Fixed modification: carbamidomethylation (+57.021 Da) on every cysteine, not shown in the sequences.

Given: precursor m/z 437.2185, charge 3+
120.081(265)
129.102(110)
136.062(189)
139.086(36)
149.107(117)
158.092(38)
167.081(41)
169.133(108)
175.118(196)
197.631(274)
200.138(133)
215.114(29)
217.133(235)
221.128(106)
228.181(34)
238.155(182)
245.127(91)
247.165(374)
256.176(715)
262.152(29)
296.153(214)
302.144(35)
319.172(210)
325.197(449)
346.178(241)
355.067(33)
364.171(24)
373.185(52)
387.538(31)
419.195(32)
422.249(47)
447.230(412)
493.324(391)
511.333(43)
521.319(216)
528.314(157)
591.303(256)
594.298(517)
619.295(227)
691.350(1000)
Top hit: RVS(ph)PVPFQSGR (almost certain, 99%)
PTMs: phosphorylation on S3; Formula: C54H89N18O18P; Monoisotopic mass: 1308.6340 Da; Precursor error: -0.2 ppm; Share of listed intensity explained: 67%; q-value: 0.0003; Protein match: Mitogen-activated protein kinase kinase kinase 1 (MAP3K1, Q13233); Residues: 273-283; Species: Homo sapiens; Residues whose order the peaks leave open: R1-V2, S3-V5, S9-G10
Labelled peaks:
- y1, 175.118
- y3, 319.172
- y4, 447.230
- y5, 594.298
- y6, 691.350
- y6^2, 346.178
- b2, 256.176
- b5, 619.295
- y1-NH3, 158.092
- y2-NH3, 215.114
- y3-NH3, 302.144
- b2-NH3^2, 120.081
- b3-H3PO4, 325.197
- b4-H3PO4, 422.249
- b5-H3PO4, 521.319
- a2, 228.181
- a5, 591.303
- PF-CO internal, 217.133
- PF internal, 245.127
- PFQ internal, 373.185

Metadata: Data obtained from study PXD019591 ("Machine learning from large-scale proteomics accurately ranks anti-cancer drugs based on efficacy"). Sample organism: Homo sapiens. Sample conditions: material: cancer cell line. Protease for the digest: trypsin. Instrument = Q Exactive Plus.